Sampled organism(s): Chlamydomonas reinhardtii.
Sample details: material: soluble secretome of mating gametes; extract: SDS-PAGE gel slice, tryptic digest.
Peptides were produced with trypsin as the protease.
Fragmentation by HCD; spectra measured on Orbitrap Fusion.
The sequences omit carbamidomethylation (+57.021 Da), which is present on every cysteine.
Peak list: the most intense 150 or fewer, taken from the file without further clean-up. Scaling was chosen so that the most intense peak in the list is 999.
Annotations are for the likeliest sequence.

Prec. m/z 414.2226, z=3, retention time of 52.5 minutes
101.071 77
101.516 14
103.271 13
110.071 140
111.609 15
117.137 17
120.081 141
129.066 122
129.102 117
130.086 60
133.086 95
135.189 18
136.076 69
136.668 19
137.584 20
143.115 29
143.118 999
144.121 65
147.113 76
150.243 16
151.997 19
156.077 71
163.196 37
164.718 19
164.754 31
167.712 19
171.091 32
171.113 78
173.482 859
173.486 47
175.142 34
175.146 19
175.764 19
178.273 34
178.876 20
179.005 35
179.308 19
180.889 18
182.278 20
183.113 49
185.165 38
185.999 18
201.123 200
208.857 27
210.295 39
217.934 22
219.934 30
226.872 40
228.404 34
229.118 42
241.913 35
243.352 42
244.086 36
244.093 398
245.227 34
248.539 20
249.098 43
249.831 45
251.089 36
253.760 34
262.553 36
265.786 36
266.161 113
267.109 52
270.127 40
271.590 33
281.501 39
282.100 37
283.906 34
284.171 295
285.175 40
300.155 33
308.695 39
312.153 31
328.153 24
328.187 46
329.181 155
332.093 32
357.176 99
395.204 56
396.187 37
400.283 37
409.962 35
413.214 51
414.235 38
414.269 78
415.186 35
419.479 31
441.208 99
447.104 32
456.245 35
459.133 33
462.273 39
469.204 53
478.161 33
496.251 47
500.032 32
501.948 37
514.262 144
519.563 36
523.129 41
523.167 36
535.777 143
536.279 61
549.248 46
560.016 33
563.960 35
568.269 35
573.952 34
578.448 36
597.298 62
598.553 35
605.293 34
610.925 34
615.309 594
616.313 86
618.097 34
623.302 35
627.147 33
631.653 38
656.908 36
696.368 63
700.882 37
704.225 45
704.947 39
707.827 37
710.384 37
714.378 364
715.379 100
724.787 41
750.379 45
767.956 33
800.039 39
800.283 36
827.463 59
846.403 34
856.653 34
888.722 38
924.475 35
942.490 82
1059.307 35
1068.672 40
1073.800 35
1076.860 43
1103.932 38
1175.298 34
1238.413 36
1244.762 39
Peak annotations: a2 = 143.118, y5 = 615.309, int. GAD = 244.093, y6 = 714.378, y2 = 284.171, y4 = 514.262, y10 2+ = 535.777, immonium H = 110.071, y1-H2O = 129.102, y2-H2O = 266.161, y6 M+1 = 715.379, int. LGAD = 357.176, y5 M+1 = 616.313, y8 = 942.490, b2 = 171.113, y1 = 147.113, a2 M+1 = 144.121, y6-H2O = 696.368, y5-H2O = 597.298, y10 2+ M+1 = 536.279, y1-NH3 = 130.086, y7 = 827.463, y3-H2O = 395.204, int. TTEH = 469.204, y4-H2O = 496.251, int. DLV = 328.187, y2 M+1 = 285.175, b5-H2O = 396.187, y8-H2O = 924.475, int. ADL = 300.155
Sequence: GLGADLVTTEHK [near certain, 99%]
Modifications: none; Chemical formula: C53H89N15O19; Calculated monoisotopic mass: 1239.6459 Da; Error: +0.0 ppm; Intensity explained: 45%; Backbone bonds with an ion: 8 of 11; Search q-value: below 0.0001; Protein match: enoyl-[acyl-carrier-protein] reductase (CHLRE_01g035350v5, A0A2K3E708); Protein's organism: Chlamydomonas reinhardtii